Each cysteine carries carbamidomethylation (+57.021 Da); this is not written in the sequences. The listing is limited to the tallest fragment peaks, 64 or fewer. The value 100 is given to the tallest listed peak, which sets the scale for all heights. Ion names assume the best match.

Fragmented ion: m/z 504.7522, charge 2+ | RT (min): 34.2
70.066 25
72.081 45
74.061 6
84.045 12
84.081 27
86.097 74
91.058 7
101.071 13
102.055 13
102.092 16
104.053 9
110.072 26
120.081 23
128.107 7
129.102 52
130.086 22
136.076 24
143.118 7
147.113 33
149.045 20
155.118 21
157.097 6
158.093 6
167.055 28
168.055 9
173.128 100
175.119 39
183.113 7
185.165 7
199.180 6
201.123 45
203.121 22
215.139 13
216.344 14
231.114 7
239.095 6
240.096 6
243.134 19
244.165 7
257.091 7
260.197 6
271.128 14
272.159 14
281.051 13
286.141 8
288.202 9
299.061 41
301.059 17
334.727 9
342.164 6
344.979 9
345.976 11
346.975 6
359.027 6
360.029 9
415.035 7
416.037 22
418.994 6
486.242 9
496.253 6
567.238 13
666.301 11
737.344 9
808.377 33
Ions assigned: 175.119 = y1; 567.238 = y4; 666.301 = y5; 737.344 = y6; 808.377 = y7; 201.123 = b2; 272.159 = b3; 158.093 = y1-NH3; 183.113 = b2-H2O; 74.061 = a1; 173.128 = a2; 244.165 = a3; 72.081 = V immonium; 104.053 = M immonium
Ranked matches:
1) TVAAVMTCR (high)
Monoisotopic mass: 1007.4892 Da
Bonds covered: 5 of 8
From protein: ER membrane protein complex subunit 1 (Emc1, Q8C7X2)
Organism: Mus musculus

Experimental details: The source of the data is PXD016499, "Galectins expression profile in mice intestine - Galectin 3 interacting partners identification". The origin of the sample is Mus musculus. Sample conditions: strain: C57BL/6; material: jejunum enterocytes. Digestion of the proteins employed trypsin. Fragmentation: HCD.